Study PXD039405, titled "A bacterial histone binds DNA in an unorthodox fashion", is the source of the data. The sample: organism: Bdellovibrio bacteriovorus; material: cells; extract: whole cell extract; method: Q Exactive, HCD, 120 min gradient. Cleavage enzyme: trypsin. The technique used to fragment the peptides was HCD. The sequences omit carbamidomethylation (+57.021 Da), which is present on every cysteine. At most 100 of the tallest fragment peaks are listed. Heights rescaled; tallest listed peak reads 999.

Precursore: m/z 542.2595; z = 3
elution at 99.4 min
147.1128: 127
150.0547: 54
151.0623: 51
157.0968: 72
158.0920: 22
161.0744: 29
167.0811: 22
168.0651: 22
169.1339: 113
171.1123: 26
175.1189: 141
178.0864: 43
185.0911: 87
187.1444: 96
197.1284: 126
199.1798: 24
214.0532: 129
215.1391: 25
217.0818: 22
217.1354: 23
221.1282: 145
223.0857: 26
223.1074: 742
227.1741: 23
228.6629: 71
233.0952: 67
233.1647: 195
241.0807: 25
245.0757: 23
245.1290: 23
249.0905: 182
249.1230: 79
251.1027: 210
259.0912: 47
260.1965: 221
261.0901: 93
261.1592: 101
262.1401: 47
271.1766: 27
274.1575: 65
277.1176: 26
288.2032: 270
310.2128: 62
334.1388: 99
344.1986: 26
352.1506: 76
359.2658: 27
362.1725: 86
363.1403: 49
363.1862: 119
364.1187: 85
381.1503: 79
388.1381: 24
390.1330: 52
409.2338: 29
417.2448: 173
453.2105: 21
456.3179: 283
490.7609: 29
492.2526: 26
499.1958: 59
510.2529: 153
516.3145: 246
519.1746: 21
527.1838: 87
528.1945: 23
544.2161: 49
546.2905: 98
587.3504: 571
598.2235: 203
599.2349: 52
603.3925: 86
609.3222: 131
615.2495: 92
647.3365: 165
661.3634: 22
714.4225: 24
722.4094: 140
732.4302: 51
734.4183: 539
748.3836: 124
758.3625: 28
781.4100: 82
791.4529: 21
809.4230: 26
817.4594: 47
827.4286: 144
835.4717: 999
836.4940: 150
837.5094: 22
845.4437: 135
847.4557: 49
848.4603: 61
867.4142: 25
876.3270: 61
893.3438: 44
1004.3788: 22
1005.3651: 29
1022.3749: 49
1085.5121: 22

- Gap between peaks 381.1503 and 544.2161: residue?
  gap=163.0658; residue=tyrosine (Y); residue mass=163.0633

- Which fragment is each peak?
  {"y1": 147.1128, "y2": 260.1965, "y3": 359.2658, "y4": 456.3179, "y4++": 228.6629, "y5": 603.3925, "y6": 732.4302, "y7": 847.4557, "b3": 381.1503, "b4": 544.2161, "b5": 615.2495, "b7": 893.3438, "y6-H2O": 714.4225, "b3-H2O": 363.1403, "b4-NH3": 527.1838, "b5-NH3": 598.2235, "b8-H2O": 1004.3788, "b8-NH3": 1005.3651}

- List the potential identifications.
    QDHYAYDEFPVLK | 0.99

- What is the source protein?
  Probable ATP-binding protein YbiT (AZI85_16555, A0A150WTQ0, Bdellovibrio bacteriovorus), residues 71 to 83; number of other genes with the same peptide: 2.

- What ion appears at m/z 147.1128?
  mz=147.1128; ion=y1; description=the last residue (K), charge 1+

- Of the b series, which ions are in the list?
  b3, b4, b5 and b7.

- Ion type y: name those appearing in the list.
  y1, y2, y3, y4, y5, y6 and y7.